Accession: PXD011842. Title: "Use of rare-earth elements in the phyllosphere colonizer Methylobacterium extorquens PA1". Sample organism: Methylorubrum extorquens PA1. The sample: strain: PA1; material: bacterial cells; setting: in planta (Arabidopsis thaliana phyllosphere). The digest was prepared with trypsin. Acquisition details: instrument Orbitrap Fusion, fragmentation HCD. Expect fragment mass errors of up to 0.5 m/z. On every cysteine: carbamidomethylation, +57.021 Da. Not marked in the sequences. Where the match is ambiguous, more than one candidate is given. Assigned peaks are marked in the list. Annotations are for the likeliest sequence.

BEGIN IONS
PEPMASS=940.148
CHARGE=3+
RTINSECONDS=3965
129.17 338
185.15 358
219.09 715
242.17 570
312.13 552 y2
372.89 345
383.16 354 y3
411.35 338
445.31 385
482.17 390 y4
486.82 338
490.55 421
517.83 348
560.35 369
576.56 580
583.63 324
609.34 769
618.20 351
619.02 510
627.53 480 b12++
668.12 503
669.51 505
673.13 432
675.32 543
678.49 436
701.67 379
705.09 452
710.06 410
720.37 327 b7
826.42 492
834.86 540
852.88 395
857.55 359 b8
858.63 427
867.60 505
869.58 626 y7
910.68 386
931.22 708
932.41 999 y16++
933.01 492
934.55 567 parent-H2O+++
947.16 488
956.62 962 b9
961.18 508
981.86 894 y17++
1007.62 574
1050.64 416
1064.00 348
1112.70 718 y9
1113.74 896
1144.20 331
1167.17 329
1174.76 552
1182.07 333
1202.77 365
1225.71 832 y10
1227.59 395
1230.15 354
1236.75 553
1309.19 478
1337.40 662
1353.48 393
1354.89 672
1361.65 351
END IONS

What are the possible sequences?
VFTDAGEHVPVTVLQIDQCQVVAHR
Assignment confidence: 0.99

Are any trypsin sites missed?
No site was missed.

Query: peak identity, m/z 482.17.
The annotation at m/z 482.17 is y4, which stands for the last 4 residues (VAHR), charge 1+.

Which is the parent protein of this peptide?
Large ribosomal subunit protein uL3 (rplC, A9W4Q1), residues 15 to 39.

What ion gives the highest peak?
The ion y16++ accounts for m/z 932.41: the last 16 residues (PVTVLQIDQCQVVAHR), charge 2+.